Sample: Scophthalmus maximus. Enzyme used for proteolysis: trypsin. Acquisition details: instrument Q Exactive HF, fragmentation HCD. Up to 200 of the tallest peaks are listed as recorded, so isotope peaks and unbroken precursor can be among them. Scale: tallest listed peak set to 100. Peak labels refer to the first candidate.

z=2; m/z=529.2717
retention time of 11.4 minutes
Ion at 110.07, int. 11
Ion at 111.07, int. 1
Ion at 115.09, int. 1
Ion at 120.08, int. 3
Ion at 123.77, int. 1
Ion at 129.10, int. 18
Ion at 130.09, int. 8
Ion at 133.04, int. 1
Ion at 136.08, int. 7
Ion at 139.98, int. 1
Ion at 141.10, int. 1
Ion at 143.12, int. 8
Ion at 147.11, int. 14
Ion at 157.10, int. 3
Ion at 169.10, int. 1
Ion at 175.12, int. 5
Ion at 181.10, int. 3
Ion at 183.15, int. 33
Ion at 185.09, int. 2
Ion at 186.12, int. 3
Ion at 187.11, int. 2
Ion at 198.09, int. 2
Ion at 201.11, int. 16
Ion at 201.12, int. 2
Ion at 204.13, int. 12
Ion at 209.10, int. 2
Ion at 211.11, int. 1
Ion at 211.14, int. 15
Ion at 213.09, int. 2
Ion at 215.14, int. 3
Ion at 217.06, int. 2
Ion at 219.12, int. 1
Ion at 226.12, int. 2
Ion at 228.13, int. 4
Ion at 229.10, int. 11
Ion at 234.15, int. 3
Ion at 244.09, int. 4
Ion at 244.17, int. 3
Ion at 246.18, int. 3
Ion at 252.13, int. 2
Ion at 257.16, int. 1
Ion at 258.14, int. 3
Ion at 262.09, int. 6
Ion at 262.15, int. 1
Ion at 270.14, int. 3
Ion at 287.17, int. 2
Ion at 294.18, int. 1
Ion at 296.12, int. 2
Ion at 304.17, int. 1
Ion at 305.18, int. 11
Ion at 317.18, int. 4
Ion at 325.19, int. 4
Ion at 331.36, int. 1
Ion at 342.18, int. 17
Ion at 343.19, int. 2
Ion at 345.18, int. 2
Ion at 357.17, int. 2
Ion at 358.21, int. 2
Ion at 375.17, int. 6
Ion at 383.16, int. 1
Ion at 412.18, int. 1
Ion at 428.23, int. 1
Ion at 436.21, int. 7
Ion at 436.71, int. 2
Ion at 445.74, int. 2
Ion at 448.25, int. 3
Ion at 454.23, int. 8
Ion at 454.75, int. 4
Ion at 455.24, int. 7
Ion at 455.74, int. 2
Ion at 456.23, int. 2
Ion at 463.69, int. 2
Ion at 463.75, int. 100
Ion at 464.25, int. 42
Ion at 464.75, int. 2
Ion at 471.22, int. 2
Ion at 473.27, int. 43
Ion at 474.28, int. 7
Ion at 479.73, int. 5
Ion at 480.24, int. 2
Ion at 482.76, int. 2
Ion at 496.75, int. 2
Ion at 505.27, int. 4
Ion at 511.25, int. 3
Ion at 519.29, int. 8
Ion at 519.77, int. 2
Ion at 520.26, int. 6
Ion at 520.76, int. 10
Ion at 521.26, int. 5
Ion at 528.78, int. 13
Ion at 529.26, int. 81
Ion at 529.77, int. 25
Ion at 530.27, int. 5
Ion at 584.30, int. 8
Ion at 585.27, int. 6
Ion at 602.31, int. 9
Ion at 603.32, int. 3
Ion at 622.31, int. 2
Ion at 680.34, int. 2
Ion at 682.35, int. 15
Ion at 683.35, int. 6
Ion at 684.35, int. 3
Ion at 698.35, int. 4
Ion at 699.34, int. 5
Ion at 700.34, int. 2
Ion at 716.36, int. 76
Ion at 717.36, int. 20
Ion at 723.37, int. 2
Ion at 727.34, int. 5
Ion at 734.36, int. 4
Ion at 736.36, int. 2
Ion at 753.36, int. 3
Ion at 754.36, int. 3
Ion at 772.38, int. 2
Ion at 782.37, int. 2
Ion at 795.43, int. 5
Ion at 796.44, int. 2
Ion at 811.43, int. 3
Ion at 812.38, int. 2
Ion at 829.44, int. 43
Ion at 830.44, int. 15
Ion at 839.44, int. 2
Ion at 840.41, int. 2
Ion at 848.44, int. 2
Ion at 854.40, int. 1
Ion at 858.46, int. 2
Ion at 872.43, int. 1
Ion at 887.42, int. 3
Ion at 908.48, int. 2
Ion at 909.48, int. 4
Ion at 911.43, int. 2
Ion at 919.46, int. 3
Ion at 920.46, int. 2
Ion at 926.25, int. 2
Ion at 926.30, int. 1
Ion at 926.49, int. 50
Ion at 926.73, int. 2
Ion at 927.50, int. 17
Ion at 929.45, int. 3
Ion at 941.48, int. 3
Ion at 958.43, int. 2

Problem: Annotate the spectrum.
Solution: [(129.10, "y1-H2O"), (130.09, "y1-NH3"), (141.10, "PA-CO internal"), (147.11, "y1"), (169.10, "PA internal"), (183.15, "PI-CO internal"), (186.12, "y2-H2O"), (187.11, "y2-NH3"), (201.11, "a2"), (204.13, "y2"), (211.14, "PI internal"), (228.13, "y5-H2O(2+)"), (229.10, "b2"), (244.09, "NE internal"), (252.13, "PAT-H2O internal"), (270.14, "PAT internal"), (287.17, "y3-H2O"), (305.18, "y3"), (325.19, "PIN internal"), (342.18, "b3"), (343.19, "b3 13C"), (357.17, "INE internal"), (358.21, "y4-H2O"), (428.23, "a4"), (454.23, "PINE internal"), (454.75, "y9-H2O(2+)"), (456.23, "b4"), (463.75, "y9(2+)"), (464.25, "y9(2+) 13C"), (473.27, "y5"), (474.28, "y5 13C"), (520.26, "p-H2O(2+)"), (520.76, "p-NH3(2+)"), (521.26, "p-NH3(2+) 13C"), (584.30, "y6-H2O"), (585.27, "b5"), (602.31, "y6"), (603.32, "y6 13C"), (698.35, "y7-H2O"), (699.34, "y7-NH3"), (700.34, "y7-NH3 13C"), (716.36, "y7"), (717.36, "y7 13C"), (753.36, "b7"), (811.43, "y8-H2O"), (829.44, "y8"), (830.44, "y8 13C"), (911.43, "b9"), (926.49, "y9"), (927.50, "y9 13C")]

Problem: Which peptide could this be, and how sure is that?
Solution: {"MPINEPATGK": "99%"}

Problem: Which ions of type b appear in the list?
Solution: b2, b3, b4, b5, b7 and b9.

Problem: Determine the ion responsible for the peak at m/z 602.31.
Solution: What appears at m/z 602.31 is y6, namely the last 6 residues (EPATGK), charge 1+.

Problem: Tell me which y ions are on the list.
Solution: y1, y2, y3, y5, y6, y7, y8 and y9.